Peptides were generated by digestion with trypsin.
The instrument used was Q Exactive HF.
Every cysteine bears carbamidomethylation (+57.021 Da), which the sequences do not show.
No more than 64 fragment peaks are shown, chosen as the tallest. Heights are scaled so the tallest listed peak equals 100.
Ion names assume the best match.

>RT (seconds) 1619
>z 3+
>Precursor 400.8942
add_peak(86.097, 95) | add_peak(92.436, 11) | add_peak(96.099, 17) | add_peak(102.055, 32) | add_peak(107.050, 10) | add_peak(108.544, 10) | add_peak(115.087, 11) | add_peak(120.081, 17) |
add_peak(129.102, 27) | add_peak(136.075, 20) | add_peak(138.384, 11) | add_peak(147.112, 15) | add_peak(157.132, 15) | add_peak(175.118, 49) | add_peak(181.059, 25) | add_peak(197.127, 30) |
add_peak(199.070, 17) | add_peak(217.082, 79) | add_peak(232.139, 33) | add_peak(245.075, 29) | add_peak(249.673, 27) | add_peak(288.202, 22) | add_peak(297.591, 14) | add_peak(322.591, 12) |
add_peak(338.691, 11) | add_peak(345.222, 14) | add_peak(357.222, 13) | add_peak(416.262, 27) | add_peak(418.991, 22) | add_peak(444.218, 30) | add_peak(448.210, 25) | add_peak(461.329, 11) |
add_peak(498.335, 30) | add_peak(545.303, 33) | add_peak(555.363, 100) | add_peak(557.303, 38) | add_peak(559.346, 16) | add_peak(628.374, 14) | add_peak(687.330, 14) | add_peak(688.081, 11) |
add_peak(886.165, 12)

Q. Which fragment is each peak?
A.
175.118,y1 +R
232.139,y2 +G
345.222,y3 +I
416.262,y4 +A
545.303,y5 +E
444.218,b4
557.303,b5 +L
86.097,imm L/I
102.055,imm E

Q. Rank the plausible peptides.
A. GRTELVEAIGR
Confidence: 99%

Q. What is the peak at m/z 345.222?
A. Peak m/z 345.222 -> y3: the last 3 residues (IGR), charge 1+.

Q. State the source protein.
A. NmrA-like domain-containing protein (ASPBRDRAFT_436159, A0A1L9U2R2), residues 289 to 299.